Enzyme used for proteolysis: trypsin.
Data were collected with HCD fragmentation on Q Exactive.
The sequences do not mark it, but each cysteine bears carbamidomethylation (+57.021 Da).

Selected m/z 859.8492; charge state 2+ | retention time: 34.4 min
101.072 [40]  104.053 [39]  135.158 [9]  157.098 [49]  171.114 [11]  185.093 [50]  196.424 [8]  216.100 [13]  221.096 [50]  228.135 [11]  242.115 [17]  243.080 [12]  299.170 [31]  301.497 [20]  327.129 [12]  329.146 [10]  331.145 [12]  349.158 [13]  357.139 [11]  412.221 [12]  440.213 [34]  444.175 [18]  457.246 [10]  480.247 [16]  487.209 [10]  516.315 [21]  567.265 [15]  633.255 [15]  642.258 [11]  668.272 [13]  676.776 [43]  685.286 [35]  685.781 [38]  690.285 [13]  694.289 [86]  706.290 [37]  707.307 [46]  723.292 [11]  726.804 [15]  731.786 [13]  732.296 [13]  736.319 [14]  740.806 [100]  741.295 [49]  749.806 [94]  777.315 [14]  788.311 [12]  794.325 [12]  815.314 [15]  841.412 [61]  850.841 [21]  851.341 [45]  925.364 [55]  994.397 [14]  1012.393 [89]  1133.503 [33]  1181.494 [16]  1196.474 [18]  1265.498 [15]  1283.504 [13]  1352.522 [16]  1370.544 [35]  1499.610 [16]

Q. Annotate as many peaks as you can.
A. 101.072: Imm-Q | 104.053: Imm-M | 157.098: a2 | 185.093: b2 | 216.100: SQ internal | 221.096: y2 | 242.115: b3 | 329.146: b4 | 331.145: y3-18 | 349.158: y3 | 357.139: PGSD internal | 444.175: b5 | 633.255: b13-18^2+ | 642.258: b13^2+ | 676.776: b14-18^2+ | 685.781: b14^2+ | 690.285: y7-17 | 707.307: y7 | 740.806: b15-18^2+ | 741.295: b15-17^2+ | 749.806: b15^2+ | 777.315: y8-17 | 788.311: b8 | 794.325: y8 | 815.314: b16^2+ | 850.841: parent-18^2+ | 851.341: parent-17^2+ | 925.364: b9 | 994.397: b10-18 | 1012.393: b10 | 1196.474: b12 | 1265.498: b13-18 | 1283.504: b13 | 1352.522: b14-18 | 1370.544: b14

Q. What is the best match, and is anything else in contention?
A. SPGSDSEQHSPSSSQMA (prob. 99%)

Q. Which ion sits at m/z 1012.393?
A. At m/z 1012.393 the ion is b10, which denotes the first 10 residues (SPGSDSEQHS), charge 1+.

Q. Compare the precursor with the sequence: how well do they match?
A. The error is -0.6 ppm relative to the theoretical m/z of 859.8498.